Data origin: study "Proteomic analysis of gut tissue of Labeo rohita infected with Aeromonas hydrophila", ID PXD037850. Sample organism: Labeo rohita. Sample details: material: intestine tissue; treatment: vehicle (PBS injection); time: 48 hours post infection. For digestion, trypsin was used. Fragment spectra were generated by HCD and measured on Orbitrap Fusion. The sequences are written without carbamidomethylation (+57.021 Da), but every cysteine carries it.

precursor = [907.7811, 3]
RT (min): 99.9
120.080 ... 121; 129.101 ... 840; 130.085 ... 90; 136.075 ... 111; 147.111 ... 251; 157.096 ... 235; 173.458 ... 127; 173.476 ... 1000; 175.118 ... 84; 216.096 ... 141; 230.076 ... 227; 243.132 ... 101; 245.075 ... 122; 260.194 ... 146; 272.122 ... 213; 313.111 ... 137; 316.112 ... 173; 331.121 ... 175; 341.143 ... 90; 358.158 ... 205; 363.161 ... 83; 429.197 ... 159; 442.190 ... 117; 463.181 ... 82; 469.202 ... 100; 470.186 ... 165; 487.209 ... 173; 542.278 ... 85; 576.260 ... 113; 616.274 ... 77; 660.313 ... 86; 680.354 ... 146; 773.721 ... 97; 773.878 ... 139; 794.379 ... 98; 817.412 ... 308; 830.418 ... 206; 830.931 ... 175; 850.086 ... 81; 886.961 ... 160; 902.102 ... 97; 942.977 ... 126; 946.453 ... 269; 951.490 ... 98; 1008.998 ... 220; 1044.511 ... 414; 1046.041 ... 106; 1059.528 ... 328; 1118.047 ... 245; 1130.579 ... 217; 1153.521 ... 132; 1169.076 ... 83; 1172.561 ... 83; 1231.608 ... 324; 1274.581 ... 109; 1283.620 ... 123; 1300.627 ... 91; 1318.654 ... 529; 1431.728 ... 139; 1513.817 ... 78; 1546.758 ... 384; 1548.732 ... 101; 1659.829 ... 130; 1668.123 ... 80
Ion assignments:
  120.080 F immonium
  129.101 a2+
  130.085 y1-NH3+
  136.075 Y immonium
  147.111 y1+
  157.096 b2+
  216.096 internal-NT
  230.076 internal-DN
  243.132 internal-EL
  245.075 internal-DE
  260.194 y2+
  272.122 b3+
  313.111 internal-DNT-H2O
  316.112 internal-ADE
  331.121 internal-DNT
  358.158 internal-DEL
  363.161 internal-NTF
  463.181 internal-FADE
  469.202 b5-H2O+
  470.186 b5-NH3+
  487.209 b5+
  616.274 b6-H2O+
  680.354 y5+
  773.878 y13++
  817.412 y6+
  830.418 y14++
  886.961 y15++
  902.102 parent-NH3+++
  942.977 y16-NH3++
  946.453 y7+
  951.490 y16++
  1008.998 y17++
  1044.511 y18++
  1059.528 y8+
  1118.047 y19++
  1130.579 y9+
  1231.608 y10+
  1274.581 y22-NH3++
  1300.627 y11-H2O+
  1318.654 y11+
  1431.728 y12+
  1546.758 y13+
  1659.829 y14+
Peptide call: GVDNTFADELIDLSTALEHQEYIK - very strong
Modifications: none; Molecular formula: C120H185N29O43; Calculated monoisotopic mass: 2720.3181 Da; Precursor mass error: +1.2 ppm; Matched intensity: 74%; Species: Labeo rohita